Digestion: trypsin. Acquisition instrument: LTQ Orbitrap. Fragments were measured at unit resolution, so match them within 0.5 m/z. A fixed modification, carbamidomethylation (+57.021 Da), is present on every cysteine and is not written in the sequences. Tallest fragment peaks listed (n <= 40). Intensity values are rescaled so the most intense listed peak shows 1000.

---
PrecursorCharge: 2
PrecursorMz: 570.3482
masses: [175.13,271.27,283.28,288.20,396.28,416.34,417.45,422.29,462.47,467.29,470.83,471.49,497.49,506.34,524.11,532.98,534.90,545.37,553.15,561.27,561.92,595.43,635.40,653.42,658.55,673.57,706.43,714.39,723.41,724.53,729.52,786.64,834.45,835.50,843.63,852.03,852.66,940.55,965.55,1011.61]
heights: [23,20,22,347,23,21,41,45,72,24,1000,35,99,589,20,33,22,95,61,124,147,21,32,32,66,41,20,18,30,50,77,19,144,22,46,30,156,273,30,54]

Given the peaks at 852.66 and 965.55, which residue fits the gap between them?
They sit 112.89 apart, and that matches leucine or isoleucine (L/I) (residue mass 113.08).

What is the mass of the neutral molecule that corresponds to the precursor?
The neutral mass is 1138.682 Da, from (m/z − 1.00728) × 2.

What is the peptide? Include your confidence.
{"KAPNAIKEIR": "99%"}

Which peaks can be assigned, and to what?
175.13 y1; 271.27 y2-NH3; 288.20 y2; 417.45 y3; 422.29 y7^2+; 470.83 y8^2+; 497.49 y9-H2O^2+; 506.34 y9^2+; 545.37 y4; 561.27 p-H2O^2+; 595.43 b6; 658.55 y5; 706.43 b7-NH3; 723.41 b7; 729.52 y6; 834.45 b8-H2O; 843.63 y7; 852.66 b8; 940.55 y8; 965.55 b9; 1011.61 y9

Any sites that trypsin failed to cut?
2 skipped, after K1 and K7.